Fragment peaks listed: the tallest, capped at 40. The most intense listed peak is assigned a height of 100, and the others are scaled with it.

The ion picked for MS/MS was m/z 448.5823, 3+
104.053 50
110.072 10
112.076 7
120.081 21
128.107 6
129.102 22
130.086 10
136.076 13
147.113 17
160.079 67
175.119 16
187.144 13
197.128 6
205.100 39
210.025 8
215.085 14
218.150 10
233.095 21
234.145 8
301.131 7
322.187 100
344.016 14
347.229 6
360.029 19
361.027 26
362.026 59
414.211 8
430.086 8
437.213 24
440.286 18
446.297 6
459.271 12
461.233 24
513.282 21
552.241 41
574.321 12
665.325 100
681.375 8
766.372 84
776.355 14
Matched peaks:
y1 +K: 147.113
y2 +A: 218.150
y5 +GAD: 461.233
y6 +L: 574.321
b2 +HY: 301.131
b3 +L: 414.211
b4 +V: 513.282
y1-H2O: 129.102
y1-NH3: 130.086
b6-H2O: 681.375
immonium H: 110.072
immonium Y: 136.076
Assignment: HYLVVSALGADAK
Conf.: high, 90%
Chemical formula: C61H98N16O18
Mass error: +0.4 ppm
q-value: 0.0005

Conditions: Digestion: trypsin. The peak lists were processed by MaxQuant, which moves fragments of known charge to their 1+ m/z.